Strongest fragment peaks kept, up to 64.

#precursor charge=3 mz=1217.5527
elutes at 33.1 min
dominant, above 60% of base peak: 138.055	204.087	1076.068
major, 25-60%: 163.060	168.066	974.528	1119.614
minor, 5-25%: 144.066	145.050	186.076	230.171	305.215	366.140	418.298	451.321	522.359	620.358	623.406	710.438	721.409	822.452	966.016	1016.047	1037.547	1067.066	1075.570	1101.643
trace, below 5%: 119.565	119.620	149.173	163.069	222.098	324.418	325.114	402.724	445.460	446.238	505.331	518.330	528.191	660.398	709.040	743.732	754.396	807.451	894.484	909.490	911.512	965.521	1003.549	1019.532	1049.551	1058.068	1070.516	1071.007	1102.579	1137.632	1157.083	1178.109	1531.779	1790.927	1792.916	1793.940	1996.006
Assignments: {"138.055": "HexNAc fragment oxonium", "144.066": "HexNAc fragment oxonium", "168.066": "HexNAc-2H2O oxonium", "186.076": "HexNAc-H2O oxonium", "204.087": "HexNAc oxonium", "305.215": "tag ion", "366.140": "HexHexNAc oxonium", "418.298": "b1", "451.321": "y1", "505.331": "b2", "522.359": "y2", "528.191": "Hex2HexNAc oxonium", "620.358": "b3", "623.406": "y3", "710.438": "y4", "721.409": "b4", "807.451": "y5-NH3", "822.452": "b5", "894.484": "y6-NH3", "909.490": "b6", "911.512": "y6", "974.528": "Y0++", "1019.532": "b7-H2O", "1037.547": "b7", "1076.068": "Y1++"}
Rank 1: (tmtpro)-LSDTTSQSN(HexNAc2Hex8)STAK(tmtpro)
Posterior probability: 0.90
Alternatives: nothing close
Formula: C132[13C]14H246N20[15N]4O81 | Error: +3.9 ppm | Bond coverage: 11 of 12 | Taxon: Homo sapiens

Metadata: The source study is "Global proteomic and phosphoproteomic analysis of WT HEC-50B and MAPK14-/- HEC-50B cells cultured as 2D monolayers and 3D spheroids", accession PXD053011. Material from Homo sapiens was analysed. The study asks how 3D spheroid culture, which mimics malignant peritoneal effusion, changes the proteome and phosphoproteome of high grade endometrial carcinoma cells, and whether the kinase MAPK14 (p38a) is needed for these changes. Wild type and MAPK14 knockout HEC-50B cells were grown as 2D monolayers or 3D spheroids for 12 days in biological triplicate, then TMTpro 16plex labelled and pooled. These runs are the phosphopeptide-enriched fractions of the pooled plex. The sample: strain: HEC-50B; material: cells; time: 12 days culture; extract: phosphopeptides (Fe-NTA enrichment); mixed conditions: wild type and MAPK14 knockout, 2D monolayer and 3D spheroid; fraction: 1. Peptides were generated by digestion with trypsin. Mass spectrometer Orbitrap Exploris 480, fragmentation HCD.